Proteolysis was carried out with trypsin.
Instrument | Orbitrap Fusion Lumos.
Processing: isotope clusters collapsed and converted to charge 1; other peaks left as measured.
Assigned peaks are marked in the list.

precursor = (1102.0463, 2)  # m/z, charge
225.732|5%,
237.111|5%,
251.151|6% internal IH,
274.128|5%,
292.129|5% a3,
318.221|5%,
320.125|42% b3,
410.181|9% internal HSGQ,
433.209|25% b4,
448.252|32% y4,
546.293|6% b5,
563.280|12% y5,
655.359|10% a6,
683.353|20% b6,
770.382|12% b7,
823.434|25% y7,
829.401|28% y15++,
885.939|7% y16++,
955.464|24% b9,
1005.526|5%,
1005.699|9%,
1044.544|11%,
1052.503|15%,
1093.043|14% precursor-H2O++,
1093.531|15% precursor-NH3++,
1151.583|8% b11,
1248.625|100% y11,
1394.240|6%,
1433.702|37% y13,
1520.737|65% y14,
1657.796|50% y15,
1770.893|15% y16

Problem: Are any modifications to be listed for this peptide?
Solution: The answer is no.

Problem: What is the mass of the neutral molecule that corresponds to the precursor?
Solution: The value is 2202.078 Da, the product of (m/z − 1.00728) and 2.

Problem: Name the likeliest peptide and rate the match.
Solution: DGFLIHSGQPVNDFIDTATR
How sure: firm
Competing matches: none

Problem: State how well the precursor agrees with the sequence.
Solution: With a calculated m/z of 1102.0425, the error comes to +3.4 ppm.